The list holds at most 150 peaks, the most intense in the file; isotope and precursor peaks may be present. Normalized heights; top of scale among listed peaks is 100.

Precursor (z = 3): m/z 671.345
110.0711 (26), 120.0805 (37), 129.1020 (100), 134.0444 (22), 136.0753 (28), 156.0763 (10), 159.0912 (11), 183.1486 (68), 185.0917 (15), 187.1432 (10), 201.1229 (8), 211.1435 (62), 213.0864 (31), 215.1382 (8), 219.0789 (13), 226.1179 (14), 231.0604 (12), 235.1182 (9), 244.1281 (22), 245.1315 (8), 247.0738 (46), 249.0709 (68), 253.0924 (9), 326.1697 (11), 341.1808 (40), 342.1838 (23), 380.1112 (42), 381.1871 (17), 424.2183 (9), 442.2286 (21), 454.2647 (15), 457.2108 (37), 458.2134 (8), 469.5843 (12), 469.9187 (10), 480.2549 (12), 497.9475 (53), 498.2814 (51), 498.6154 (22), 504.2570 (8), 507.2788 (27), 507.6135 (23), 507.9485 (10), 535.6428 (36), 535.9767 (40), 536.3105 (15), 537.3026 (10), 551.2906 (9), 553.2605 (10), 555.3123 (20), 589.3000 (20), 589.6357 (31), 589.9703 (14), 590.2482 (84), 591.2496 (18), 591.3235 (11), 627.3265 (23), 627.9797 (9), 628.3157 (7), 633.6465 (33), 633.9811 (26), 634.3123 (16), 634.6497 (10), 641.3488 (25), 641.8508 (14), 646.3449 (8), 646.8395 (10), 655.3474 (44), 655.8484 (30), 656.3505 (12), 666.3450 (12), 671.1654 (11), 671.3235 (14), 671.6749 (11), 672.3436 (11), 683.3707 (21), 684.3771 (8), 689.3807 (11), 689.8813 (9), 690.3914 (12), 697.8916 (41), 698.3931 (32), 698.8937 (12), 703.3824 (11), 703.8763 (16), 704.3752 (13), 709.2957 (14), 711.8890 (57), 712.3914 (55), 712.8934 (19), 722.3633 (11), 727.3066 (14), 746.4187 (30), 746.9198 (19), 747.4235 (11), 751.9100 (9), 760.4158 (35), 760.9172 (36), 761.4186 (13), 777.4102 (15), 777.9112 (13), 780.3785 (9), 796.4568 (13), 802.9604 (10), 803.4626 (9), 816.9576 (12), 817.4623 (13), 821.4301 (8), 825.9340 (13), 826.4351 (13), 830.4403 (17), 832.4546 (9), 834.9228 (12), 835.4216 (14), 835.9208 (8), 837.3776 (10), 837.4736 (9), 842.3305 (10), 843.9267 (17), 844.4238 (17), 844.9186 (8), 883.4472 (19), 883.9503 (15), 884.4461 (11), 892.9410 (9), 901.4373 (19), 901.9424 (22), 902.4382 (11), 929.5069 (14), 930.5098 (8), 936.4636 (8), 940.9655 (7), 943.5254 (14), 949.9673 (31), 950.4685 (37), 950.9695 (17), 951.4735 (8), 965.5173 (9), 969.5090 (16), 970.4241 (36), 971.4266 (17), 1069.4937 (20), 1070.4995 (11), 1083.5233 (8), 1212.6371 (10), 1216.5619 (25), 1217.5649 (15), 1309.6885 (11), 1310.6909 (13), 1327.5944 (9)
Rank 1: LPDKTLQFVKDHPLMDD [confident]
Modifications: none; Chemical formula: C90H142N22O28S; Theoretical neutral mass: 2011.0085 Da; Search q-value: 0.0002; Protein: Semaphorin-4D (SEMA4D, Q92854)
Matched peaks: 110.0711 -> Imm-H | 120.0805 -> Imm-F | 134.0444 -> y1 | 183.1486 -> a2 | 211.1435 -> b2 | 231.0604 -> y2-H2O | 249.0709 -> y2 | 326.1697 -> b3 | 341.1808 -> internal PDK | 342.1838 -> internal PLM | 380.1112 -> y3 | 381.1871 -> internal KDH | 442.2286 -> internal PDKT | 454.2647 -> b4 | 457.2108 -> internal PLMD | 458.2134 -> internal PLMD M+1 | 480.2549 -> internal VKDH | 537.3026 -> b5-H2O | 555.3123 -> b5 | 590.2482 -> y5 | 591.2496 -> y5 M+1 | 633.6465 -> y16+++ | 633.9811 -> y16+++ M+1 | 634.3123 -> y16+++ M+2 | 634.6497 -> y16+++ M+3 | 683.3707 -> internal PDKTLQ | 684.3771 -> internal PDKTLQ M+1 | 703.3824 -> b12-NH3++ | 709.2957 -> y6-H2O | 711.8890 -> b12++ | 712.3914 -> b12++ M+1 | 712.8934 -> b12++ M+2 | 727.3066 -> y6 | 760.4158 -> b13++ | 760.9172 -> b13++ M+1 | 761.4186 -> b13++ M+2 | 796.4568 -> b7 | 816.9576 -> b14++ | 817.4623 -> b14++ M+1 | 834.9228 -> y14-H2O++ | 835.4216 -> y14-NH3++ | 835.9208 -> y14-NH3++ M+1 | 842.3305 -> y7 | 843.9267 -> y14++ | 844.4238 -> y14++ M+1 | 844.9186 -> y14++ M+2 | 901.4373 -> y15++ | 901.9424 -> y15++ M+1 | 902.4382 -> y15++ M+2 | 940.9655 -> y16-H2O++ | 943.5254 -> b8 | 949.9673 -> y16++ | 950.4685 -> y16++ M+1 | 950.9695 -> y16++ M+2 | 951.4735 -> y16++ M+3 | 970.4241 -> y8 | 971.4266 -> y8 M+1 | 1069.4937 -> y9 | 1070.4995 -> y9 M+1 | 1216.5619 -> y10 | 1217.5649 -> y10 M+1 | 1327.5944 -> y11-NH3

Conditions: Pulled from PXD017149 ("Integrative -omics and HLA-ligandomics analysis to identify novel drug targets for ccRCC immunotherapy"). Source organism: Homo sapiens. The analysis was done without digesting the sample with a protease. Measured on LTQ Orbitrap (HCD).